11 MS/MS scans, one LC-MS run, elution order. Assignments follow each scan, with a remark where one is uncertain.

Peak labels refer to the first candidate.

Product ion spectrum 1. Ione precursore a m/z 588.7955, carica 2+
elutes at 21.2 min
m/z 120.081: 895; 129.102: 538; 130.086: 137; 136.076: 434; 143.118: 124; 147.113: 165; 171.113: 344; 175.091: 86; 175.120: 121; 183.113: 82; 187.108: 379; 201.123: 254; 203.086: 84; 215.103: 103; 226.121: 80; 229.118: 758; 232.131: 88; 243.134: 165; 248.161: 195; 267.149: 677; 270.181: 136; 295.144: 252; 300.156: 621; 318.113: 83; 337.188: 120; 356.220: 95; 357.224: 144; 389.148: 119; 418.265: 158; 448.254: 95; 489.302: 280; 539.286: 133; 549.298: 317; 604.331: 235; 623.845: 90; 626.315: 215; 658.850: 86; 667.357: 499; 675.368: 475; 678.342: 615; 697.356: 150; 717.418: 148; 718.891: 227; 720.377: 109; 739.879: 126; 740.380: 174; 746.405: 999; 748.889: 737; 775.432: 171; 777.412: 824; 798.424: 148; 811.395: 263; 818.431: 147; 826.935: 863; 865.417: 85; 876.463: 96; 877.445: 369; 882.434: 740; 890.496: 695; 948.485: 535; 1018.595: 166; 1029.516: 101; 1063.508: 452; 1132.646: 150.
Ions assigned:
y1 +K: 147.113
y2 +T: 248.161
y4 +GI: 418.265
y5 +A: 489.302
y6 +D: 604.331
y7 +A: 675.368
y8 +A: 746.405
y9 +M: 877.445
y10 +A: 948.485
y11 +D: 1063.508
b2 +ID: 229.118
b3 +A: 300.156
y1-H2O: 129.102
y1-NH3: 130.086
a2: 201.123
int(DAM): 318.113
int(DAMA): 389.148
Sequence: IDAMAADAGITK
Certainty: very likely
Bond coverage: 10 of 11; Measured neutral mass: 1175.576 Da; Stretches of unproven order: G9-I10

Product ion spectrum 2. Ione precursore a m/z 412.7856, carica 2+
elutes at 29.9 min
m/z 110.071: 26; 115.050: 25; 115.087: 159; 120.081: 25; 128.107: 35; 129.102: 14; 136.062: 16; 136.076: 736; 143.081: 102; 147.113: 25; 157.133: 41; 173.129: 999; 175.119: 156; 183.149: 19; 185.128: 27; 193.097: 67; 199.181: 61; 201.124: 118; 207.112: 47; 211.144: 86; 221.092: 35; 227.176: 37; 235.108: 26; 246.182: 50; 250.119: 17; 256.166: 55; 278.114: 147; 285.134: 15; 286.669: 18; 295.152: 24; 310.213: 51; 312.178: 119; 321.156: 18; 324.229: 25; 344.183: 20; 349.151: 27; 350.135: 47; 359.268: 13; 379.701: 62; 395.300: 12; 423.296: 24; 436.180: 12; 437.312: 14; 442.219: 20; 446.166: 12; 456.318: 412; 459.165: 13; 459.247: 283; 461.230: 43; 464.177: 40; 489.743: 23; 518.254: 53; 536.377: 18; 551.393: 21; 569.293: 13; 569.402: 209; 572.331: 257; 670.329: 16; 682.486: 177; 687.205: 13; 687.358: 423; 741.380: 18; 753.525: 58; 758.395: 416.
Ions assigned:
y1 +K: 147.113
y2 +V: 246.182
y3 +L: 359.268
y4 +P: 456.318
y5 +L: 569.402
y6 +I: 682.486
y7 +A: 753.525
b2 +AA: 143.081
b3 +I: 256.166
y1-H2O: 129.102
a2: 115.087
int(PLV): 310.213
int(ILP): 324.229
int(LPLV): 423.296
int(ILPL): 437.312
Sequence: AAILPLVK
Certainty: near certain
Bond coverage: 7 of 7; Measured neutral mass: 823.557 Da; Stretches of unproven order: none

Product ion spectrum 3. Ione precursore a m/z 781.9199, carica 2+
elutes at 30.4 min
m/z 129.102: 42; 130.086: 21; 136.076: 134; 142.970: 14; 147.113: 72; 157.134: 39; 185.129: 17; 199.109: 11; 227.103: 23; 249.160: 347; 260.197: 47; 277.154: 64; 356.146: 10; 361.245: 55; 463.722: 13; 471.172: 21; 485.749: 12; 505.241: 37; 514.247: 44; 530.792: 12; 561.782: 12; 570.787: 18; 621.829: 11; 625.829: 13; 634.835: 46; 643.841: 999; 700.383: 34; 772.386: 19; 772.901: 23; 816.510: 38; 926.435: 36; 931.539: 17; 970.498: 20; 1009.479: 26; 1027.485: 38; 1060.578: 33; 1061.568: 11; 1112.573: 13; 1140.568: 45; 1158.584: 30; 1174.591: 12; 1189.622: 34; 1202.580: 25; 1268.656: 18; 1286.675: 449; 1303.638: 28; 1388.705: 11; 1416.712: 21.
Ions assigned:
y1 +K: 147.113
y2 +L: 260.197
y3 +T: 361.245
y6 +RWI: 816.510
y7 +D: 931.539
y8 +E: 1060.578
y8++: 530.792
y9 +E: 1189.622
y10 +P: 1286.675
y10++: 643.841
y11++ +I: 700.383
b2 +YI: 277.154
b9: 1202.580
b10 +T: 1303.638
b11 +L: 1416.712
y1-H2O: 129.102
y1-NH3: 130.086
y10-H2O: 1268.656
y10-H2O++: 634.835
a2: 249.160
a9: 1174.591
int(PE-CO): 199.109
int(PE): 227.103
int(PEE): 356.146
int(PEED): 471.172
Y immonium: 136.076
Sequence: YIPEEDRWITLK
Certainty: near certain
Bond coverage: 9 of 11; Measured neutral mass: 1561.825 Da; Stretches of unproven order: R7-I9

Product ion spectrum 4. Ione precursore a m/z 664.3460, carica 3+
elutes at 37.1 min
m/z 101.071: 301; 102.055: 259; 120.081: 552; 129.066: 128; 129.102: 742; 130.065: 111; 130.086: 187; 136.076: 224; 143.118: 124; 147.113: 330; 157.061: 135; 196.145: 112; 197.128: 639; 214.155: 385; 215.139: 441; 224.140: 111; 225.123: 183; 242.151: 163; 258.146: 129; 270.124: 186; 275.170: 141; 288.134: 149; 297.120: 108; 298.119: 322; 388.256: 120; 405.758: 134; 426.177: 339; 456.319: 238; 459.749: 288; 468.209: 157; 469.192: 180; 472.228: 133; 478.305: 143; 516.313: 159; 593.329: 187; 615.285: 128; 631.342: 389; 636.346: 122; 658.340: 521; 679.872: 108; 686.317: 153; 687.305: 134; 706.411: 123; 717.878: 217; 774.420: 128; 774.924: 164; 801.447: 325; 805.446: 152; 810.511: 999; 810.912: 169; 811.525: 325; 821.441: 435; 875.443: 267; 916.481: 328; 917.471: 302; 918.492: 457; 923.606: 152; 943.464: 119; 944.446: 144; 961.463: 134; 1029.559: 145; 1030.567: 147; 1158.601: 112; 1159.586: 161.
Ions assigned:
y1 +K: 147.113
y2 +Q: 275.170
y3 +L: 388.256
y4 +Q: 516.313
y5 +D: 631.342
y7 +GI: 801.447
y8 +D: 916.481
y9 +L: 1029.559
y10 +E: 1158.601
b2 +QL: 242.151
b8: 961.463
y1-H2O: 129.102
y1-NH3: 130.086
y2-NH3: 258.146
b2-H2O: 224.140
b2-NH3: 225.123
b4-H2O: 468.209
b4-NH3: 469.192
b6-H2O: 686.317
b6-NH3: 687.305
b8-H2O++: 472.228
a1: 101.071
a2: 214.155
precursor-NH3+++: 658.340
E immonium: 102.055
F immonium: 120.081
y9 M+1: 1030.567
Sequence: QLEDFAKELDGIDQLQK selected as M+1
Certainty: near certain
Bond coverage: 10 of 16; Measured neutral mass: 1990.016 Da (M+1 peak); Stretches of unproven order: Q1-L2, E3-K7, G11-I12

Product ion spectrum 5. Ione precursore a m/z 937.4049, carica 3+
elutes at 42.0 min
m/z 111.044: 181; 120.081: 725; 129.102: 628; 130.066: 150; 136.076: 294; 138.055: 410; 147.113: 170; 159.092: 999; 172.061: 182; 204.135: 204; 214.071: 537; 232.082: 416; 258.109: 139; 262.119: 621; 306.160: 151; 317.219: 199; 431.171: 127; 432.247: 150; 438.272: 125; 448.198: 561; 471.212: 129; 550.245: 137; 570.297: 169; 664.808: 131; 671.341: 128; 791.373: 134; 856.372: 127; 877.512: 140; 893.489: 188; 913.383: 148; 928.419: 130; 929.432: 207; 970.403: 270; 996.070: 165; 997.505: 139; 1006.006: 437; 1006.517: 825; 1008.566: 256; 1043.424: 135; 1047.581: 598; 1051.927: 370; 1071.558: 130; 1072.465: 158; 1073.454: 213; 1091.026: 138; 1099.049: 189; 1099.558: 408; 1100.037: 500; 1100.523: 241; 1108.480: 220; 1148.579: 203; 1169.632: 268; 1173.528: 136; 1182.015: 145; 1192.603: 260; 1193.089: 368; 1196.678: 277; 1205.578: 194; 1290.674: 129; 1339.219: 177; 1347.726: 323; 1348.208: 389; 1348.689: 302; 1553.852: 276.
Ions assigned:
y1 +K: 147.113
y2 +G: 204.135
y3 +L: 317.219
y4 +D: 432.247
y7 +MNN: 791.373
y15++: 913.383
y16++ +N: 970.403
y17++ +Y: 1051.927
y18++ +L: 1108.480
y19++ +F: 1182.015
b2 +FN: 262.119
b3 +W: 448.198
y1-H2O: 129.102
y17-NH3++: 1043.424
b3-NH3: 431.171
F immonium: 120.081
Y immonium: 136.076
W immonium: 159.092
Sequence: FNWFLYNNN[Deamidated]DEFNYHMNNDLGK
Certainty: long shot
Not ruled out: FNWFLYNNNDEFN[Deamidated]YHMNNDLGK, long shot; FNWFLYNN[Deamidated]NDEFNYHMNNDLGK, long shot
Too few site-determining ions to place the modification firmly.
Measured neutral mass: 2809.193 Da

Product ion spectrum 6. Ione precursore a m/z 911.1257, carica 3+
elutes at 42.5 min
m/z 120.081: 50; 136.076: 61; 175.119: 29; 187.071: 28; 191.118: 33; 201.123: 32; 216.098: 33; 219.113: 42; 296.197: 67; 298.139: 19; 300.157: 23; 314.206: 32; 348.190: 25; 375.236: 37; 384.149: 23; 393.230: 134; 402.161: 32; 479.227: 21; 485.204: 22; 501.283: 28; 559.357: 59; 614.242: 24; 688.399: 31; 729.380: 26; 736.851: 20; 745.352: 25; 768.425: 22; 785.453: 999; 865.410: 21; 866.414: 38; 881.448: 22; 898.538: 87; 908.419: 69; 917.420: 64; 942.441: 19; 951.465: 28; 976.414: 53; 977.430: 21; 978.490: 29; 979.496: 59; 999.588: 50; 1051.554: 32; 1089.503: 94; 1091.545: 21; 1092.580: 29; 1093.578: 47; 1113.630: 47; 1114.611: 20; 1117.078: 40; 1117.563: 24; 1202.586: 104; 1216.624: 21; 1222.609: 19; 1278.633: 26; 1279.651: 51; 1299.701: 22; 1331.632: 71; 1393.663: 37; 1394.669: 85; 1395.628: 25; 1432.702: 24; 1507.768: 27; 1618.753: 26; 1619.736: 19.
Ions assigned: no assignments
Sequence: no confident match
Measured neutral mass: 2730.355 Da

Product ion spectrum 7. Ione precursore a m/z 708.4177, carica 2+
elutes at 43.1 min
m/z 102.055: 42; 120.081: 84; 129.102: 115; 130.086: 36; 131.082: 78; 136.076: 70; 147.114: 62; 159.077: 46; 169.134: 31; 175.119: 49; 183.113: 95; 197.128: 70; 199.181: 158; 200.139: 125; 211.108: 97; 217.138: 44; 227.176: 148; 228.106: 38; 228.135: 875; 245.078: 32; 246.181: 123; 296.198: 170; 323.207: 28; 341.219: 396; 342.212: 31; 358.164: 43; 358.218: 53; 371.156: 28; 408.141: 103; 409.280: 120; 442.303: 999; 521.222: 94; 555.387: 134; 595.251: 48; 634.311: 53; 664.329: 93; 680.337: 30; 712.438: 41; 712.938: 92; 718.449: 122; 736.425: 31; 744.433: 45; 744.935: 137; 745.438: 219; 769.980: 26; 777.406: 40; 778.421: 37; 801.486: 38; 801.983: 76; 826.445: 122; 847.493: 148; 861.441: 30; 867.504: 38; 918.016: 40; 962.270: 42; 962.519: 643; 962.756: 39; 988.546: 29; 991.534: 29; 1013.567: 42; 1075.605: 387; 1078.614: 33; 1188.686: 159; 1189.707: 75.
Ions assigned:
y1 +K: 147.114
y2 +V: 246.181
y4 +PV: 442.303
y5 +I: 555.387
y6 +Y: 718.449
y7 +E: 847.493
y8 +D: 962.519
y9 +L: 1075.605
y10 +L: 1188.686
b2 +LN: 228.135
b3 +L: 341.219
b7: 861.441
y1-H2O: 129.102
y1-NH3: 130.086
b2-NH3: 211.108
b3-H2O: 323.207
a2: 200.139
int(PV-CO): 169.134
int(PV): 197.128
int(LL-CO): 199.181
int(LL): 227.176
int(DE): 245.078
int(PVV): 296.198
int(LDE): 358.164
int(DEY): 408.141
int(IPVV): 409.280
int(LDEY): 521.222
E immonium: 102.055
Y immonium: 136.076
Sequence: LNLLDEYIPVVK
Certainty: very likely
Bond coverage: 9 of 11; Measured neutral mass: 1414.821 Da; Stretches of unproven order: L1-N2, P9-V10

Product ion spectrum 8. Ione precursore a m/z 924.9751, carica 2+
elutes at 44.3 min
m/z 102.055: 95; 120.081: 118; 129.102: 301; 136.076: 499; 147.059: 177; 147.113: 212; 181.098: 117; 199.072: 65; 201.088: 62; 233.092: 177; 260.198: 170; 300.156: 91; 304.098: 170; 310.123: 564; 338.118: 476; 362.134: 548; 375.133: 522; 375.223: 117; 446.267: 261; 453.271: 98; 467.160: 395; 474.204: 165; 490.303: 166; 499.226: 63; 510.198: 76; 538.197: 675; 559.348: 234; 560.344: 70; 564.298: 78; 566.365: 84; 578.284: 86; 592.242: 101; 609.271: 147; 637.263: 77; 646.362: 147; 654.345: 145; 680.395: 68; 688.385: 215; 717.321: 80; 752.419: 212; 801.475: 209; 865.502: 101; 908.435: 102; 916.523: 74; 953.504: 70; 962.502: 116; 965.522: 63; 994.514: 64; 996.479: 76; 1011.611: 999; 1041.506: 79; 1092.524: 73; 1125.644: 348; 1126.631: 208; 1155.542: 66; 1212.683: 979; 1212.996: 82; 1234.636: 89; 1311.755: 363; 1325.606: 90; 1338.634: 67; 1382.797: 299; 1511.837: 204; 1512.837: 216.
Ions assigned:
y1 +K: 147.113
y2 +I: 260.198
y3 +D: 375.223
y4 +A: 446.267
y5 +I: 559.348
y6 +E: 688.385
y7 +L: 801.475
y9 +PL: 1011.611
y10 +N: 1125.644
y11 +S: 1212.683
y12 +V: 1311.755
y13 +A: 1382.797
y14 +E: 1511.837
b2 +YC[+71.0371]: 338.118
b3 +E: 467.160
b4 +A: 538.197
b5 +V: 637.263
y1-H2O: 129.102
a2: 310.123
a5: 609.271
int(EA): 201.088
int(EAV): 300.156
int(C[+71.0371]E): 304.098
int(C[+71.0371]EA): 375.133
int(PLLE): 453.271
int(C[+71.0371]EAV): 474.204
E immonium: 102.055
Y immonium: 136.076
y14 M+1: 1512.837
Sequence: YC[+71.0371]EAVSNPLLEIADIK
Certainty: very likely
Measured neutral mass: 1847.936 Da

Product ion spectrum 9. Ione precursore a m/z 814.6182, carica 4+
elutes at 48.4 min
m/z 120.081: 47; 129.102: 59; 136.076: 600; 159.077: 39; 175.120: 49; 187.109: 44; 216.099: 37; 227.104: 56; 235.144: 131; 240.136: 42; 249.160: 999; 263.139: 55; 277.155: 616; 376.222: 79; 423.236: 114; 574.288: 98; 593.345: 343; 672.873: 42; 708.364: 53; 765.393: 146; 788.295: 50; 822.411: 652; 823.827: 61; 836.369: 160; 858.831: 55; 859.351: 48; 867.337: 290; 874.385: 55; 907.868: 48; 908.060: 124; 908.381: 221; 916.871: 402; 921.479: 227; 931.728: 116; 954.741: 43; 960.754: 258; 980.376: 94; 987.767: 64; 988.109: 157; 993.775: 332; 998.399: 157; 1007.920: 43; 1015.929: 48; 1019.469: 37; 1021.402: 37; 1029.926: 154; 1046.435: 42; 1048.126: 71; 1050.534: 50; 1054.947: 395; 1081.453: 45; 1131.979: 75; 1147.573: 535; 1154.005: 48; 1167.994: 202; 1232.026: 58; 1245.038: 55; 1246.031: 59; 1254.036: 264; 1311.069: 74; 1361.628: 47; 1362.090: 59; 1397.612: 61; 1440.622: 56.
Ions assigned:
y1 +R: 175.120
y3 +FT: 423.236
y5 +GI: 593.345
y6 +D: 708.364
y7 +G: 765.393
y8 +G: 822.411
y9 +V: 921.479
y10 +E: 1050.534
y11 +P: 1147.573
y11++: 574.288
y18++: 1007.920
y19++ +F: 1081.453
y20++ +T: 1131.979
y22++ +PF: 1254.036
y23++ +N: 1311.069
y26++ +SAT: 1440.622
b2 +IY: 277.155
b3 +V: 376.222
y22-H2O++: 1245.038
a2: 249.160
int(SA): 159.077
int(VS): 187.109
int(TN): 216.099
int(PE): 227.104
int(YV-CO): 235.144
int(YV): 263.139
F immonium: 120.081
Y immonium: 136.076
Sequence: IYVSATNPFTFTEYTGYDPEVGGDGIFTR + a calcium ion in place of two protons (+37.947 Da) (site open)
Certainty: very likely
Measured neutral mass: 3254.444 Da

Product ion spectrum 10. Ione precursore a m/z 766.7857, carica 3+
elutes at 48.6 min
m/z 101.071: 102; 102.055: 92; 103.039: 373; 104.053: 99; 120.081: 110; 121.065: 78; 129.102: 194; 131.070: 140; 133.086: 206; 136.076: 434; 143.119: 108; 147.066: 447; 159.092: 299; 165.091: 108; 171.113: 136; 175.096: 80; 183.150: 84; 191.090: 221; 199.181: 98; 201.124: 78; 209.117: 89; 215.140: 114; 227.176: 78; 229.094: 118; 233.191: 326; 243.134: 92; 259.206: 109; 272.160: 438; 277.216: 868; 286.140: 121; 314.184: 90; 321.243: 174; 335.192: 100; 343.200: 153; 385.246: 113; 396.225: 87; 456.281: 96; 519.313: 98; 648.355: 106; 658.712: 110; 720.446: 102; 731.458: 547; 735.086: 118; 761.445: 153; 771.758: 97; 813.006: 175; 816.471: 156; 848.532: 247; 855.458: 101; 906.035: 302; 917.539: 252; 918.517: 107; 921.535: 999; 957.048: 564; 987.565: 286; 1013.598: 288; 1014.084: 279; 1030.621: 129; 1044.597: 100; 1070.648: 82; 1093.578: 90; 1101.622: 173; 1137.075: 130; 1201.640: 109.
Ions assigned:
y3 +STK: 335.192
y5 +LA: 519.313
y6 +E: 648.355
y7 +L: 761.445
y9 +GV: 917.539
y10 +L: 1030.621
y16++: 816.471
y18++ +PI: 921.535
y19++ +A: 957.048
y20++ +I: 1013.598
b3 +SAI: 272.160
b4 +I: 385.246
b5 +A: 456.281
y1-H2O: 129.102
y3-H2O++: 159.092
E immonium: 102.055
Sequence: SAIIAPISSGKELLGVLELASTK selected as M+1
Certainty: very likely
Bond coverage: 10 of 22; Measured neutral mass: 2297.335 Da (M+1 peak); Stretches of unproven order: S1-I3, P6-I7, S8-L13, G15-V16, L19-A20, S21-K23

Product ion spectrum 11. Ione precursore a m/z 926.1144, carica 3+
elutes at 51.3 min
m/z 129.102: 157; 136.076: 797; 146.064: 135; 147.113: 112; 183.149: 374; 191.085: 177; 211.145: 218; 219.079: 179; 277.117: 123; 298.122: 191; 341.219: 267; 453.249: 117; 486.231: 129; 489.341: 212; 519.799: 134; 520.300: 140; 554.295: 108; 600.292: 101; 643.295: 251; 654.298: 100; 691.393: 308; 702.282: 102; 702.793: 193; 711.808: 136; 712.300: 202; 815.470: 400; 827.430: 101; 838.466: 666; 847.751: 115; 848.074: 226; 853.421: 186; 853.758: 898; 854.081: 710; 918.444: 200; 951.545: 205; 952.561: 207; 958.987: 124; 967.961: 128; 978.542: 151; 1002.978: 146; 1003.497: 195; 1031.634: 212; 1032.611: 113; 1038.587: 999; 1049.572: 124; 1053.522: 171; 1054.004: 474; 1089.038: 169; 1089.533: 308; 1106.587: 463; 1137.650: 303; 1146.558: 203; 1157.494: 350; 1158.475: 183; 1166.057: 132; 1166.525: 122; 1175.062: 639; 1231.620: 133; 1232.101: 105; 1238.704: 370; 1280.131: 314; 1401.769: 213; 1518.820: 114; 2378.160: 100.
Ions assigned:
y1 +K: 147.113
y4 +LTK: 489.341
y6 +SD: 691.393
y7 +F: 838.466
y8 +L: 951.545
y9 +S: 1038.587
y9++: 519.799
y10 +V: 1137.650
y11 +T: 1238.704
y12 +Y: 1401.769
y18++: 1002.978
y19++ +T: 1053.522
y20++ +A: 1089.038
y24+++: 853.421
b2 +MS: 219.079
b5 +PLG: 486.231
b6 +N: 600.292
y1-H2O: 129.102
y22-NH3++: 1166.057
b3-H2O: 298.122
b7-NH3: 654.298
a2: 191.085
int(PLGNA): 453.249
int(PLGNAT): 554.295
Y immonium: 136.076
y9++ M+1: 520.300
y20++ M+1: 1089.533
Sequence: MSPLGNATAQDCADYTVSLFSDLTKK
Certainty: very likely
Measured neutral mass: 2775.321 Da

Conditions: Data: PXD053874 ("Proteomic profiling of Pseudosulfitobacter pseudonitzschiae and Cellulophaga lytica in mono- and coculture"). Species listed for the study: Cellulophaga lytica and Pseudosulfitobacter pseudonitzschiae. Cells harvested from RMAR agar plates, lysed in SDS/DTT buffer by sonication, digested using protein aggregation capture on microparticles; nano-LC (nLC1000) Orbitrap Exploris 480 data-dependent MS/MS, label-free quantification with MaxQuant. Experimental condition: material: cells from agar colonies; medium: RMAR agar (1.2% agar). Enzymatic digestion was performed using trypsin. Which instrument and fragmentation? Orbitrap Exploris 480 and HCD.